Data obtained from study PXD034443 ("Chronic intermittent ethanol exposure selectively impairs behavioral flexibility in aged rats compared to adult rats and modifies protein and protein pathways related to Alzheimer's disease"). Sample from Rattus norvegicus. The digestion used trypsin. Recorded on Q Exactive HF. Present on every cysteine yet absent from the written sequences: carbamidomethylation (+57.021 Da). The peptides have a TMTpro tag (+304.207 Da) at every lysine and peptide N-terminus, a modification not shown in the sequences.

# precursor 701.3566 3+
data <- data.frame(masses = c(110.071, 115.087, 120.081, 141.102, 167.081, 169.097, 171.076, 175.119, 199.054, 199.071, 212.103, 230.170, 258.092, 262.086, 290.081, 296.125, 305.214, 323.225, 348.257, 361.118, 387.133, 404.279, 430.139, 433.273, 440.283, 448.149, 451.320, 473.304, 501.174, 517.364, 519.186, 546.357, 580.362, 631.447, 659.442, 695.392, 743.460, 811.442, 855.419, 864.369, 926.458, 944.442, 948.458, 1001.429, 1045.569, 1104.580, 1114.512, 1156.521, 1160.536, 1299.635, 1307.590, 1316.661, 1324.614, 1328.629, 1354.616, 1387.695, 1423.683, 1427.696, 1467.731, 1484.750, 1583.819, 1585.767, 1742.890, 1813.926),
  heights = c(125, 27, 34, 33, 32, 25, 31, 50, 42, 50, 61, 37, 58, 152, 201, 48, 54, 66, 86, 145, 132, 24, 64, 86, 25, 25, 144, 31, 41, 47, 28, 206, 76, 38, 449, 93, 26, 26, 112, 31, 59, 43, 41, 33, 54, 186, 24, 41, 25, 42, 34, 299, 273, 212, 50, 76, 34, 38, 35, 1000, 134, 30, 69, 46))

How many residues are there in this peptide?
Number of residues: 12.

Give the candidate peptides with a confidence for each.
QLLPCEMACN[Deamidated]EK
Est. probability: 0.99
Alternative assignments: none close

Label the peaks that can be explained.
305.214 -> tag ion, 387.133 -> int PCE, 433.273 -> b1, 451.320 -> y1, 546.357 -> b2, 580.362 -> y2, 631.447 -> a3, 659.442 -> b3, 695.392 -> y3, 855.419 -> y4, 926.458 -> y5, 1045.569 -> b6

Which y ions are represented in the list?
y1, y2, y3, y4 and y5.

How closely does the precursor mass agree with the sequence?
Against the calculated m/z of 701.3574, the error is -1.1 ppm.